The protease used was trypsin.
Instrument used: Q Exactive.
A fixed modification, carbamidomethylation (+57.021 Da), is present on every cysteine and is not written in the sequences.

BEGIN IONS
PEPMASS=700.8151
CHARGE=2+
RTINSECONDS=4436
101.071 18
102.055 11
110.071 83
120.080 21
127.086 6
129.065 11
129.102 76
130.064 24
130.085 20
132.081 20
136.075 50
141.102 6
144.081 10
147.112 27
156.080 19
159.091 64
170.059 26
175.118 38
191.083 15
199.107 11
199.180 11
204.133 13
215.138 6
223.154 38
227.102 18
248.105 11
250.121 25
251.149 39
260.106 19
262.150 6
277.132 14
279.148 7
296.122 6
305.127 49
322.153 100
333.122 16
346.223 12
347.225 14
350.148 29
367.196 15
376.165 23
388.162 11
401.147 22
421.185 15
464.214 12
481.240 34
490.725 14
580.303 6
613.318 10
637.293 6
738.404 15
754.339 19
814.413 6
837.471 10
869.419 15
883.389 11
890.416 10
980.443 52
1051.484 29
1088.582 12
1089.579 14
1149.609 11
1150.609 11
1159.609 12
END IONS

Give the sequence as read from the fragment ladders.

With a charge of 2+, the precursor at m/z 700.8151 amounts to 1399.616 Da as a neutral molecule.

With water plus a proton (19.018) as the starting point, the y ladder from the C-terminus reads:
y1 147.112: +128.094 = K
y2 204.133: +57.021 = G
y3 367.196: +163.063 = Y
y4 481.240: +114.044 = N
y5 580.303: +99.063 = V
y? 883.389: +303.086 = residues not identified by this step
y? 980.443: +97.054 = P
y? 1051.484: +71.041 = A
Last y -> MH+ (whole peptide): 349.14 = possibly W + Y

Reading the b ions from the N-terminus, with a proton (1.007) as the start:
b2 350.148: +349.141 = possibly W + Y
b3 421.185: +71.037 = A

That gives <349.141>AP<303.086>VNYGK; these steps do not settle the rest.

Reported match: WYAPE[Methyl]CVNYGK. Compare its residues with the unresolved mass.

The gap of 349.141 is WY, calculated 349.143.
The gap of 303.086 is E[Methyl]C[Carbamidomethyl], calculated 303.089.
The peptide's calculated mass is 1399.623 Da.

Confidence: probable
Marked peaks: 129.102: y1-H2O, 130.085: y1-NH3, 136.075: imm(Y), 147.112: y1, 159.091: imm(W), 204.133: y2, 322.153: a2, 350.148: b2, 367.196: y3, 401.147: internal PE[Methyl]C, 421.185: b3, 464.214: y4-NH3, 481.240: y4, 490.725: y8++, 580.303: y5, 883.389: y7, 980.443: y8, 1051.484: y9